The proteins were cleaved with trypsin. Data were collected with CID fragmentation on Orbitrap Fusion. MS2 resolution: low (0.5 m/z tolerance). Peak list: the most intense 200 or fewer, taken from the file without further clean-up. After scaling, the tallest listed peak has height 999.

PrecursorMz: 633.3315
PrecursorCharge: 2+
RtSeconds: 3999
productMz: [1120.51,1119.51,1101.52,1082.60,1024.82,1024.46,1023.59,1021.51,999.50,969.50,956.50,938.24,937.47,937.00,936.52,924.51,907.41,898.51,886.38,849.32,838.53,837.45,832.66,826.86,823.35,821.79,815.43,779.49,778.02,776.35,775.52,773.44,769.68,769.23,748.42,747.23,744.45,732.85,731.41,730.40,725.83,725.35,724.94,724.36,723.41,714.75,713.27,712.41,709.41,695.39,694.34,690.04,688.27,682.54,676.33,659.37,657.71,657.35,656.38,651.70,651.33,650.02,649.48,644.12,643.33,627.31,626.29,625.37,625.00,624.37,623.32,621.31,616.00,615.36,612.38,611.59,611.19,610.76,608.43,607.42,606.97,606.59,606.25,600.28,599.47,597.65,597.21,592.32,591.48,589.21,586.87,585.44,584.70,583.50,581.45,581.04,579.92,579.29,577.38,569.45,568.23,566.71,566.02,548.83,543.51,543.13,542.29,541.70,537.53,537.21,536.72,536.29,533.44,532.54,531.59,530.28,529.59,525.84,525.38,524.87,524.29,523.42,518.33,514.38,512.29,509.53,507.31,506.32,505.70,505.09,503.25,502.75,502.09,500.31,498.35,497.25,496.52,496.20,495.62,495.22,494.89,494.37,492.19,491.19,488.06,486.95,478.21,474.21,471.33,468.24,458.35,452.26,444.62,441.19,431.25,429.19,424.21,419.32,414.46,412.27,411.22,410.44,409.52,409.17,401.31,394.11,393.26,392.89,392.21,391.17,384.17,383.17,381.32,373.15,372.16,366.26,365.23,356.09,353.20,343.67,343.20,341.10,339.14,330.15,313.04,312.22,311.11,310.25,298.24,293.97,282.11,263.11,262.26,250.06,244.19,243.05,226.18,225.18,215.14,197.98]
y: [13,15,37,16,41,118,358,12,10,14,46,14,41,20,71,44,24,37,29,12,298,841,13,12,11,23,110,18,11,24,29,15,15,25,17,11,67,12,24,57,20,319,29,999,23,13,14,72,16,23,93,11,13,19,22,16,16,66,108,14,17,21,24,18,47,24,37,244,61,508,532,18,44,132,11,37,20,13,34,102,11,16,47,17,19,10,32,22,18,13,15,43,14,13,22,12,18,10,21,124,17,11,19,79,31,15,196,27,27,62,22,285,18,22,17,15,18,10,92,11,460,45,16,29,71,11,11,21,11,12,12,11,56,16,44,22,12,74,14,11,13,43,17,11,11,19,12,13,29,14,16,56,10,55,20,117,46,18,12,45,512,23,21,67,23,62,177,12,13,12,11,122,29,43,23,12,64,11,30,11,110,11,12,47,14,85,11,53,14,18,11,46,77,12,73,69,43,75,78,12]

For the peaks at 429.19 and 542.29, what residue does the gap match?
Observed difference: 113.10. Matching residue: leucine or isoleucine (L/I). Residue mass: 113.08.

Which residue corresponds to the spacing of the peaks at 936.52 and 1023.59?
Delta = 87.07; match: serine (S) (residue mass 87.03).

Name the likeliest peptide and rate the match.
#1 ELSVITSPEYK: secure

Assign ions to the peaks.
a2 215.14
b2-H2O 225.18
b2 243.05
y2 310.25
b3-H2O or y5²⁺ 312.22
b3 330.15
a4 401.31
b4-H2O 411.22
b4-H2O iso1 412.27
b4 429.19
b5-H2O 524.29
y4 536.29
b5 542.29
b5 iso1 543.13
y5-NH3 606.25
a6 615.36
y5 623.32
b6 643.33
b7-H2O 712.41
b7-H2O iso1 713.27
y6 724.36
b7 730.40
b7 iso1 731.41
y7 837.45
y7 iso1 838.53
y8 936.52
b9 956.50
y9 1023.59
y9 iso1 1024.46
b10-H2O 1101.52